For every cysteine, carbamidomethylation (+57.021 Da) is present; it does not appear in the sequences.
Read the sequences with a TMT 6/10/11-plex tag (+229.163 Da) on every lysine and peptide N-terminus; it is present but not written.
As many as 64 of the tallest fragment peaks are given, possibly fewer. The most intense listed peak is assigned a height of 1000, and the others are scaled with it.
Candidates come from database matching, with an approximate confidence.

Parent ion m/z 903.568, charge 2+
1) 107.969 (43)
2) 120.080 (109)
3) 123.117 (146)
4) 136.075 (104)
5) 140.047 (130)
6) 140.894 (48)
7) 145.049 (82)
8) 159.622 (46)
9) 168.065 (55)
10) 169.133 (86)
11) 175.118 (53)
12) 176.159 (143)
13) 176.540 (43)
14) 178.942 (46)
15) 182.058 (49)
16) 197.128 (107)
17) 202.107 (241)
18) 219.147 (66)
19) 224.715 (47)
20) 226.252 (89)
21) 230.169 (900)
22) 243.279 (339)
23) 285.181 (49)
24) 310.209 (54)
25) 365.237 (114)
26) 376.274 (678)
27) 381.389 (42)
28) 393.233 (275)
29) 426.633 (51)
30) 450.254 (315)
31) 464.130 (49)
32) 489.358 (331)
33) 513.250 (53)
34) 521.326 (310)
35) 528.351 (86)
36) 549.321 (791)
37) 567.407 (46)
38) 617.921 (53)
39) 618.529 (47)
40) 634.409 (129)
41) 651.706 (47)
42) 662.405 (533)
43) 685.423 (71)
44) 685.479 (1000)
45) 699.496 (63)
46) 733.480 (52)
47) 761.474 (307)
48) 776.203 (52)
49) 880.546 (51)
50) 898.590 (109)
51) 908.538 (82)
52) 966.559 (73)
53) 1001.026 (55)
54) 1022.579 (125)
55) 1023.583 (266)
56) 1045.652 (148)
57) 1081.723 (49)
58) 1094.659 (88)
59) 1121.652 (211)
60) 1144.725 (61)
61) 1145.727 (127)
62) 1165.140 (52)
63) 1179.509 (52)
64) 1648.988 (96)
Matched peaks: y4 (685.479), whole tag (230.169), b3 (549.321), y1 (376.274), b4 (662.405), y2 (489.358), b2 (450.254), a3 (521.326), b5 (761.474), b1 (393.233), b9 (1121.652), y8 (1045.652), a4 (634.409), b8 (1022.579), a1 (365.237), immonium F (120.080), y7 (898.590), int. VP (197.128), immonium Y (136.075), int. VP-28 (169.133), b6 (908.538), y9 (1144.725), int. PVI (310.209), a5 (733.480), a6 (880.546)
Peptide matches:
#1 YGVIVFGGVPVIK, probability 0.99
PTMs: only the fixed ones; Cleavages seen: 10 of 12; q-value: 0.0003; From protein: VWFA domain-containing protein (NEMVEDRAFT_v1g207953, A7S7E3); Location: 5765-5777; Protein's organism: Nematostella vectensis; Order taken from the database: P10-V11

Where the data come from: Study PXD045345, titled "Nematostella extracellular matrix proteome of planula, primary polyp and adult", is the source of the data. The sample originates from Nematostella vectensis. Sample conditions: material: decellularized mesoglea (extracellular matrix). Proteins were digested with trypsin. Source instrument: Q Exactive.